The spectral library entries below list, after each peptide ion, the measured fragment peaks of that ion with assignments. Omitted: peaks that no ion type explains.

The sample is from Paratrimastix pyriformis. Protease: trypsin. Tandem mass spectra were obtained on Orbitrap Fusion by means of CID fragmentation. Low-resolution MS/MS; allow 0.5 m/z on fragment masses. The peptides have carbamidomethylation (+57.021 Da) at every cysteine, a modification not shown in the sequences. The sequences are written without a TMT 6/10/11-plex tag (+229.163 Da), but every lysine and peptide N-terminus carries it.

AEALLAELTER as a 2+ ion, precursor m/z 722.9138
<peaks>
927.66 <100> <b7>
614.38 <73> <b4>
518.23 <70> <y4>
430.27 <51> <b2>
1015.59 <47> <y9>
798.49 <45> <b6>
713.93 <43> <parent-H2O(2+)>
501.27 <42> <b3>
831.49 <40> <y7>
1144.75 <35> <y10>
727.42 <28> <b5>
944.51 <22> <y8>
301.24 <16> <b1>
1270.87 <15> <b10>
699.46 <11> <a5>
402.16 <10> <a2>
1141.68 <9> <b9>
647.39 <9> <y5>
273.21 <8> <a1>
519.17 <8> <y4+i>
586.43 <6> <a4>
388.19 <6> <y3-NH3>
926.44 <6> <y8-H2O>
</peaks>
ID confidence: very high, 99%